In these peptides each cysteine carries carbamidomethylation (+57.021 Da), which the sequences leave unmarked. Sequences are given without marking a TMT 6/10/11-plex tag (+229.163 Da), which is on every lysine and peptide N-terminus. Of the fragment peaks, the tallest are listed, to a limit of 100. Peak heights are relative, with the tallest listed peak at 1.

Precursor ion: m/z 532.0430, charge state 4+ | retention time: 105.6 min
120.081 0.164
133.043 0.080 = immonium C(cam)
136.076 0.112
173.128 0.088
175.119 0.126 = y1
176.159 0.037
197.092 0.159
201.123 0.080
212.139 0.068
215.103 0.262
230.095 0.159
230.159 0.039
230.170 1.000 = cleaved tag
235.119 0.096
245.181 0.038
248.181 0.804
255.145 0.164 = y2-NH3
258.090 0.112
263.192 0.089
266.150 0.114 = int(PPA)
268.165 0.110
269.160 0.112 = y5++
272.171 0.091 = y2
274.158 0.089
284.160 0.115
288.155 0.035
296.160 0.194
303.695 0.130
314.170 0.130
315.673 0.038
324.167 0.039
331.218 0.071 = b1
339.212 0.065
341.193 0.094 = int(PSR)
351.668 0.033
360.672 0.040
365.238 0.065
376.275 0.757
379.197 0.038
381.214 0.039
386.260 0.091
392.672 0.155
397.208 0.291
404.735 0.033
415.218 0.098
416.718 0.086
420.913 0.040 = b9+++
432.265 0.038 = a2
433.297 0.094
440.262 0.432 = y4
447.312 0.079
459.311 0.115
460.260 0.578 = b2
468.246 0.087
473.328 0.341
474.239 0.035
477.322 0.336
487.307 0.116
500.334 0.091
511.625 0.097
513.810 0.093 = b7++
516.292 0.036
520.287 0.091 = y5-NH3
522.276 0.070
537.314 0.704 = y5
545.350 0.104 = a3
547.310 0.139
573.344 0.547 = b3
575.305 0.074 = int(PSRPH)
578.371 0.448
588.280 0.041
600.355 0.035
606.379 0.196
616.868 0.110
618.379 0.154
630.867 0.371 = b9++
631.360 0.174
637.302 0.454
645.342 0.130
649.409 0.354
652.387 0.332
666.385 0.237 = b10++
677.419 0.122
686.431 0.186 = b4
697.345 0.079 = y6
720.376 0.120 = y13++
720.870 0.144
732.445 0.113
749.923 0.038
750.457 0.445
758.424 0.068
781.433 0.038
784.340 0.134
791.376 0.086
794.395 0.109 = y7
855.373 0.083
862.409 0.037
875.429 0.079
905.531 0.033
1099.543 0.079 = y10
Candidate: TELLPSRPHAPCPPAPR (prob. 99%)
Chemical formula: C91[13C]4H154N27[15N]O25S
Calculated monoisotopic mass: 2124.1465 Da
Error: -1.7 ppm
Share of listed intensity explained: 35%
Backbone bonds with an ion: 12 of 16
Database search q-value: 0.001
Source protein: AT-rich interactive domain-containing protein 1A (ARID1A, O14497)
Residues: 1863-1879

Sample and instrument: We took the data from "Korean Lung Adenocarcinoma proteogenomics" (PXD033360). The origin of the sample is Homo sapiens. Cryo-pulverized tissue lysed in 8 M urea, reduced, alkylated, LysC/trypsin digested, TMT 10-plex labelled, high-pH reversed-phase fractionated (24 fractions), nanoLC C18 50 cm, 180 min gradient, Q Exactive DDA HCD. The sample: material: lung tissue; clinical group: never-smoker lung adenocarcinoma without EGFR or ALK alteration; extract: tryptic peptides, high-pH reversed-phase fraction, global proteome; fraction: 1. The digestion used trypsin. The instrument was Q Exactive, and the fragmentation method was HCD.